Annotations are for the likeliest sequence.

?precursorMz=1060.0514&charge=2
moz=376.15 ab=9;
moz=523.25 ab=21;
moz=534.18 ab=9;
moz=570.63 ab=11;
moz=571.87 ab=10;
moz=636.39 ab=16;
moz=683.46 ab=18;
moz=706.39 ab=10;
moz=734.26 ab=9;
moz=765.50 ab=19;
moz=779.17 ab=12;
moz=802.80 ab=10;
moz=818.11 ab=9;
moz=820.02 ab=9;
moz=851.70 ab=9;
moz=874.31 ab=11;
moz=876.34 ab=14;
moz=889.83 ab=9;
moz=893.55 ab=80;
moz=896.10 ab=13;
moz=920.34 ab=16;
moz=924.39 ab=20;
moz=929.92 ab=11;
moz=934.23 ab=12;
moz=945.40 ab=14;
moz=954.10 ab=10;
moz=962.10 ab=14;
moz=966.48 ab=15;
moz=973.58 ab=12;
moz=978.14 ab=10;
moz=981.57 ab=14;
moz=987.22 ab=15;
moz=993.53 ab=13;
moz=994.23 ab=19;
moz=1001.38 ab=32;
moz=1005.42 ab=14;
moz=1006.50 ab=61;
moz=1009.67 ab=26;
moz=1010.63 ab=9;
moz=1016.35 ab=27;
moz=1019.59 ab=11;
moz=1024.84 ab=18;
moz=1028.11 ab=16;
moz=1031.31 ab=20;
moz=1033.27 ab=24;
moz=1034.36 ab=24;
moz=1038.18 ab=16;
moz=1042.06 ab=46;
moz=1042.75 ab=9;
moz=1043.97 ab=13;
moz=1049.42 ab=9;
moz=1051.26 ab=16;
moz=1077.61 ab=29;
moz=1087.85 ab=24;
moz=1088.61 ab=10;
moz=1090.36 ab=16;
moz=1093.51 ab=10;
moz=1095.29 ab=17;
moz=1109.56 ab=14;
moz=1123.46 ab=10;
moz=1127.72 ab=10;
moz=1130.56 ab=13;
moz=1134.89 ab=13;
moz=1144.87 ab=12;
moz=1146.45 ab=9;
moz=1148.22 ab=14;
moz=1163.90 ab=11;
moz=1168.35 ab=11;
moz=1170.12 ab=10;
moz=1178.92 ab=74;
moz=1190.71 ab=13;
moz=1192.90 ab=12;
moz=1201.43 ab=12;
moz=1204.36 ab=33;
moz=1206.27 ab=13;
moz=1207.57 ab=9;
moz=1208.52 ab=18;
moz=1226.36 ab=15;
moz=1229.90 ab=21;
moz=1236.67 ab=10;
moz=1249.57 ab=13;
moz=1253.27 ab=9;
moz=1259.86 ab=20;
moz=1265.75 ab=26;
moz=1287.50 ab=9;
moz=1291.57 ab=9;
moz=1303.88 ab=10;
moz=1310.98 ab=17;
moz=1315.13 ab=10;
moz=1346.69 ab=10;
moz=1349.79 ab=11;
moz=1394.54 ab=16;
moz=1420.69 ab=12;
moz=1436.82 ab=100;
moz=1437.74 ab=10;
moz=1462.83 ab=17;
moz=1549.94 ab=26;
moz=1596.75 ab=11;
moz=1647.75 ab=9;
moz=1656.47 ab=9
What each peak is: 1436.82 [y11+] | 893.55 [y5+] | 1178.92 [y8+] | 1006.50 [y6+] | 1077.61 [y7+] | 1549.94 [y12+] | 1265.75 [y9+] | 523.25 [y2+] | 924.39 [b9-NH3+] | 765.50 [y4+] | 683.46 [b6+] | 1208.52 [b12-H2O+] | 636.39 [y3+] | 1051.26 [precursor-H2O++] | 1596.75 [b15+] | 1437.74 [y11+ iso1] | 376.15 [y1+]
Shortlist:
* M(ox)SSTFIGNSTAIQELFK(tmt) [confident]
Molecular formula: C91[13C]4H152N21[15N]O30S | Mass error: +0.6 ppm | Protein: Tubulin beta-3 chain (TUBB3, Q13509) | Protein positions: 363-379 | Species: Homo sapiens | Measured neutral mass: 2118.088 Da | Residues whose order the peaks leave open: M1-F5, G7-N8

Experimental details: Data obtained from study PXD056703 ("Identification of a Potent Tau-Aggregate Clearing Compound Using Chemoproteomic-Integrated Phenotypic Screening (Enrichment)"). The sample was obtained from Homo sapiens. The protein sample was treated with trypsin for digestion. Data were collected with CID fragmentation on Orbitrap Fusion Lumos. Fragments were measured at unit resolution, so match them within 0.5 m/z.